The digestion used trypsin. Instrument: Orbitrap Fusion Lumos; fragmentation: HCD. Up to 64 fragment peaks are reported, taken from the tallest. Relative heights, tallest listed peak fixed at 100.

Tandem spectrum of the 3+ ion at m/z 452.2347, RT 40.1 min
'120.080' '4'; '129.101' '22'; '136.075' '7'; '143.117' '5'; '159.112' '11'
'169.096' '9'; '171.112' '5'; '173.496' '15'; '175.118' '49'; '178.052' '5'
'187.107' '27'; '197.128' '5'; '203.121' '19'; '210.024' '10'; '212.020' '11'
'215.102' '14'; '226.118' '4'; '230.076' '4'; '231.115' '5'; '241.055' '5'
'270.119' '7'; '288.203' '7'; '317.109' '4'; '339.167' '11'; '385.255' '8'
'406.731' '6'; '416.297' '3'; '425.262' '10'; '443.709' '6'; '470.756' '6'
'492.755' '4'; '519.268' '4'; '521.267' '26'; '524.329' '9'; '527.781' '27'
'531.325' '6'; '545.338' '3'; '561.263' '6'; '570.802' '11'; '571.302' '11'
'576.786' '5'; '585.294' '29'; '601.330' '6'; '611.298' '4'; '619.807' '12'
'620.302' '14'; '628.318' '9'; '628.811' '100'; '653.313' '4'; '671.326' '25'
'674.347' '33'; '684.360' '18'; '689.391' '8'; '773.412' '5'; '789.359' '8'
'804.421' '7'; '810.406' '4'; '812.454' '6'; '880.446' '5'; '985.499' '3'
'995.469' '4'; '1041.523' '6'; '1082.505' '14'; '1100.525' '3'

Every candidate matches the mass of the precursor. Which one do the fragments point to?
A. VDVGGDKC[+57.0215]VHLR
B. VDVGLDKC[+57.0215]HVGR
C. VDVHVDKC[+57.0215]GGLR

VDVGGDKC[+57.0215]VHLR, choice A. Matched b and y ions per candidate: 13 for A, 7 for B and 8 for C.

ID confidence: high, 99%
Peak identities:
y1+ +R: 175.118
y2+ +L: 288.203
y3+ +H: 425.262
y4+ +V: 524.329
y5+ +C[+57.0215]: 684.360
y6+ +K: 812.454
y6++: 406.731
y8++ +GD: 492.755
y9+ +G: 1041.523
y9++: 521.267
y10++ +V: 570.802
y11++ +D: 628.318
b2+ +VD: 215.102
a2+: 187.107
int. GGD: 230.076
y10++ 13C: 571.302